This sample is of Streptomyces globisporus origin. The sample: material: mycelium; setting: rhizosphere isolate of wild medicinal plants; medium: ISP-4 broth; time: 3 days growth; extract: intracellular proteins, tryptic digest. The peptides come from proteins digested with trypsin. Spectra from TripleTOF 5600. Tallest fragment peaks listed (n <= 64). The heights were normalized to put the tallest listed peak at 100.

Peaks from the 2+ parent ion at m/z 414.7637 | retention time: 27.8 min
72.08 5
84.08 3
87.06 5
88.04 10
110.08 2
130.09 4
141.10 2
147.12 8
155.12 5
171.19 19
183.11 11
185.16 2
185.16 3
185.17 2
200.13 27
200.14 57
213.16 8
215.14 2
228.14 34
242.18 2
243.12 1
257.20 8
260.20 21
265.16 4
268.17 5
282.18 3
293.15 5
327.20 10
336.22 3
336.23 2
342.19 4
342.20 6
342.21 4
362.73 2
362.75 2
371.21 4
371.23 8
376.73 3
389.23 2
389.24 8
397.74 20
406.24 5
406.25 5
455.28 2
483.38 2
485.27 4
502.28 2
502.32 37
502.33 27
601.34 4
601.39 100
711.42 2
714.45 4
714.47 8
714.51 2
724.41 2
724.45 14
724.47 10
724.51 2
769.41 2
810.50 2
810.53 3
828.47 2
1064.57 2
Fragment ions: imm(V) (72.08), a(1) (87.06), y(1)-NH3 (130.09), y(1) (147.12), int LV-CO (185.16), a(2) (200.14), int LV (213.16), b(2) (228.14), y(2) (260.20), b(3) (327.20), int VLE (342.20), y(3)-H2O (371.23), y(3) (389.24), parent-NH3(2+) (406.25), y(4) (502.32), y(5) (601.39), y(6) (714.47)
Candidate sequences:
1. NLVLELK, 99%
Calculated mass: 827.5117 Da
Error: +1.4 ppm
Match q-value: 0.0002
Source protein: Small ribosomal subunit protein uS8 (rpsH, A0ABM9GR72)
Protein positions: 59-65
Protein's organism: Streptomyces globisporus
Observed mass: 827.513 Da